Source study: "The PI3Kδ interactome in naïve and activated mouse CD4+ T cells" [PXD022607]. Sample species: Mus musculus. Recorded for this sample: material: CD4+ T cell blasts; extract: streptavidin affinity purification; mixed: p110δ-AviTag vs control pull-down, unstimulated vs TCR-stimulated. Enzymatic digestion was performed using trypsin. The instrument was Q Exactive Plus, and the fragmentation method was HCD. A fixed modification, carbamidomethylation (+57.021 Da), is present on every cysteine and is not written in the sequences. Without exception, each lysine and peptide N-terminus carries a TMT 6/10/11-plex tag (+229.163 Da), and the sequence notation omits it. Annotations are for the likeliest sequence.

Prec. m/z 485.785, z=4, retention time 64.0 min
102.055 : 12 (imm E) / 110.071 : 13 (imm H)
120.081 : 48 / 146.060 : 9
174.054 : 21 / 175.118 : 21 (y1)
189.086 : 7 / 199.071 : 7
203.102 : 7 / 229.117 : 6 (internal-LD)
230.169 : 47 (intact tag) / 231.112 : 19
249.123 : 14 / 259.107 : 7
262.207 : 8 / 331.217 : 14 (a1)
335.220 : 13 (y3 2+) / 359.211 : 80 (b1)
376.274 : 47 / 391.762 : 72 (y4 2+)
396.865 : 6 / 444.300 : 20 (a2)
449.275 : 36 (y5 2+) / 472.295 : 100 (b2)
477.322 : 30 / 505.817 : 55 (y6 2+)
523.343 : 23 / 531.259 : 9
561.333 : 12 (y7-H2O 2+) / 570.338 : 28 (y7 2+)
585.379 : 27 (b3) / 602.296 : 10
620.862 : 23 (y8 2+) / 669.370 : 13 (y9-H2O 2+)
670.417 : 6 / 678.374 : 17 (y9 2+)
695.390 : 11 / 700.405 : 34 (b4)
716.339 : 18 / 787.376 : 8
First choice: ELLDTELDLHKR
Chance of being right: 0.99
Could also be: none close
Modified residues: only the fixed ones; Molecular formula: C80[13C]8H148N20[15N]2O26; Calculated mass: 1939.1144 Da; Bond coverage: 10 of 11; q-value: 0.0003; Observed mass: 1939.111 Da; Order not shown by the fragments: H10-K11